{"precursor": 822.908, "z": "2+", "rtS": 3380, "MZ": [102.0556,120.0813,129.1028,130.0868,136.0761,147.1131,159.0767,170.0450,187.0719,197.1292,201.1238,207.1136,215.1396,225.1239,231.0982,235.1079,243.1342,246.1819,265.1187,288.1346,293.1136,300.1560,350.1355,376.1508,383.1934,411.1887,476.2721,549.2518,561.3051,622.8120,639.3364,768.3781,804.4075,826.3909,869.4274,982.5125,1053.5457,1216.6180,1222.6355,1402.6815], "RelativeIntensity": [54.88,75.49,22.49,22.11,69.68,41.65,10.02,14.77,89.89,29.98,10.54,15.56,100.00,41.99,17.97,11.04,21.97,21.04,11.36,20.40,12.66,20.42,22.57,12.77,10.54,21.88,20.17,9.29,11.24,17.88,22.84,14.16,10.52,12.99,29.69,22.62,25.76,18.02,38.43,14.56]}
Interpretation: ELGEYALTEYTEVK
Estimated probability: 0.99
Modified residues: none; Molecular formula: C74H113N15O27; Bonds covered: 11 of 13; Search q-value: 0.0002; Protein match: Retinaldehyde dehydrogenase 3 (ALDH1A3, A0A9L0SS01); Position in protein: 561-574; Measured neutral mass: 1643.801 Da; Residues the ladder does not order: E1-L2, T11-E12
Assignments: 102.06 [a1]; 129.10 [y1-18]; 130.09 [y1-17]; 136.08 [immonium Y]; 147.11 [y1]; 159.08 [internal-GE-28]; 187.07 [internal-GE]; 207.11 [internal-YA-28]; 215.14 [a2]; 225.12 [b2-18]; 231.10 [internal-TE]; 235.11 [internal-YA]; 243.13 [b2]; 246.18 [y2]; 265.12 [internal-YT]; 293.11 [internal-EY]; 300.16 [b3]; 350.14 [internal-GEY]; 411.19 [b4-18]; 476.27 [y4]; 639.34 [y5]; 768.38 [y6]; 869.43 [y7]; 982.51 [y8]; 1053.55 [y9]; 1216.62 [y10]; 1402.68 [y12]

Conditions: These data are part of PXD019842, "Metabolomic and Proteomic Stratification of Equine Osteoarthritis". The origin of the sample is Equus caballus. The digesting enzyme was trypsin. MS used: Q Exactive.